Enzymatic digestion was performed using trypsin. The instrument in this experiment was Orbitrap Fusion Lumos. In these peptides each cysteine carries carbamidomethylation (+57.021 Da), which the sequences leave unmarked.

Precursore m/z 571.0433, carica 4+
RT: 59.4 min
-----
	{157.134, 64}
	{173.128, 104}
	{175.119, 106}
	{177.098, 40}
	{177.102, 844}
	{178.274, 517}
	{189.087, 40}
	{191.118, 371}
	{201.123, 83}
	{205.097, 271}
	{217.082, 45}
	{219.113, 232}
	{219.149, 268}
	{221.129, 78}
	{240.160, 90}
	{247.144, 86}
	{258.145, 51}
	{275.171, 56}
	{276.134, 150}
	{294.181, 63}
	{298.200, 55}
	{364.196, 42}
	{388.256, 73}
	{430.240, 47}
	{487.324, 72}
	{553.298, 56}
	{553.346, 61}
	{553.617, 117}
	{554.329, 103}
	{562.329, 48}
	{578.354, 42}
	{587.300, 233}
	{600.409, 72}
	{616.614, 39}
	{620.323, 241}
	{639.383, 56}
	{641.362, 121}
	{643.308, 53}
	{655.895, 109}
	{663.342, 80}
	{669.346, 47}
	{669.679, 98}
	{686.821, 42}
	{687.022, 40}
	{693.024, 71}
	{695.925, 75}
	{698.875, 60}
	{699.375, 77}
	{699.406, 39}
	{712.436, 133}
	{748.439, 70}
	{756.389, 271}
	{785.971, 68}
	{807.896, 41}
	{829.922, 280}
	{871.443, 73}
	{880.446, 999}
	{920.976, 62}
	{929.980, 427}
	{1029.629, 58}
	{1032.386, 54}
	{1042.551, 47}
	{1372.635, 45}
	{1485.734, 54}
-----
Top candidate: GFAFVTFDDHDSVDKIVIQK (prob. 0.99)
Modifications: none | Precursor mass error: +0.6 ppm | Intensity explained: 70% | Bonds covered: 13 of 19 | Precursor neutral mass: 2280.144 Da | Order not shown by the fragments: G1-F2, H10-D11, S12-K15, Q19-K20
Peaks accounted for:
ion	m/z
y2	275.17
y3	388.26
y4	487.32
y5	600.41
y9	1029.63
y11²⁺	641.36
y12²⁺	698.88
y13²⁺	756.39
y14²⁺	829.92
y14³⁺	553.62
y15²⁺	880.45
y15³⁺	587.30
y16²⁺	929.98
y16³⁺	620.32
y17³⁺	669.35
y18³⁺	693.02
b2	205.10
b3	276.13
y2-NH3	258.15
y15-H2O²⁺	871.44
y16-H2O²⁺	920.98
a2	177.10
internal VT-CO	173.13
internal FA-CO	191.12
internal VT	201.12
internal FA	219.11
internal FV-CO	219.15
internal FV	247.14
y17³⁺ 13C	669.68
y12²⁺ 13C	699.38